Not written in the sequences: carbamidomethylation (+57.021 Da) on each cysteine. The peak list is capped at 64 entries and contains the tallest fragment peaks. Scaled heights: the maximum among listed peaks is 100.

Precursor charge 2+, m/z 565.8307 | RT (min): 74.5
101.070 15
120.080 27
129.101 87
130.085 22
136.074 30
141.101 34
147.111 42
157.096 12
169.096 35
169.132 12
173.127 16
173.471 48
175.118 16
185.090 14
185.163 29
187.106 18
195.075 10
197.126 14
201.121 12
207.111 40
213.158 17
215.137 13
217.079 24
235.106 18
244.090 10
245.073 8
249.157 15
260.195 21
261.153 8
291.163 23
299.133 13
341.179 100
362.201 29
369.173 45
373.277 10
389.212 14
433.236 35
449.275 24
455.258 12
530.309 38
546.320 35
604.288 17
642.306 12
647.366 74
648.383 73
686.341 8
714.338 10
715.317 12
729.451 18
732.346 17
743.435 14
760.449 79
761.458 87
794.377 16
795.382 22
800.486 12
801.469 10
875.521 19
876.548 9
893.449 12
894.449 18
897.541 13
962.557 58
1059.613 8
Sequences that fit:
1) APSNIFQIIK - 0.99
Elemental formula: C53H87N13O14 | Theoretical neutral mass: 1129.6495 Da | Bonds covered: 6 of 9 | Species: Labeo rohita | Measured neutral mass: 1129.647 Da
Fragment matches:
101.070 15 immonium Q
120.080 27 immonium F
129.101 87 y1-H2O
130.085 22 y1-NH3
136.074 30 ?
141.101 34 a2
147.111 42 y1
157.096 12 ?
169.096 35 b2
169.132 12 ?
173.127 16 ?
173.471 48 ?
175.118 16 ?
185.090 14 ?
185.163 29 ?
187.106 18 ?
195.075 10 ?
197.126 14 ?
201.121 12 ?
207.111 40 ?
213.158 17 ?
215.137 13 ?
217.079 24 ?
235.106 18 ?
244.090 10 ?
245.073 8 ?
249.157 15 ?
260.195 21 y2
261.153 8 ?
291.163 23 ?
299.133 13 ?
341.179 100 ?
362.201 29 ?
369.173 45 ?
373.277 10 y3
389.212 14 ?
433.236 35 ?
449.275 24 ?
455.258 12 ?
530.309 38 y9(2+)
546.320 35 ?
604.288 17 ?
642.306 12 ?
647.366 74 ?
648.383 73 ?
686.341 8 ?
714.338 10 ?
715.317 12 ?
729.451 18 ?
732.346 17 ?
743.435 14 ?
760.449 79 ?
761.458 87 ?
794.377 16 ?
795.382 22 ?
800.486 12 ?
801.469 10 ?
875.521 19 y7
876.548 9 ?
893.449 12 ?
894.449 18 ?
897.541 13 ?
962.557 58 y8
1059.613 8 y9

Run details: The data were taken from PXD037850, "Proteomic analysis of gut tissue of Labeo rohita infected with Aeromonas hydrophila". Origin (species): Labeo rohita. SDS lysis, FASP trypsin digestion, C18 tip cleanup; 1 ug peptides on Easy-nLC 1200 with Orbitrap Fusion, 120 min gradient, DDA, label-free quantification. Sample conditions: material: intestine tissue; treatment: vehicle (PBS injection); time: 48 hours post infection. Peptides were generated by digestion with trypsin. Instrument: Orbitrap Fusion, HCD.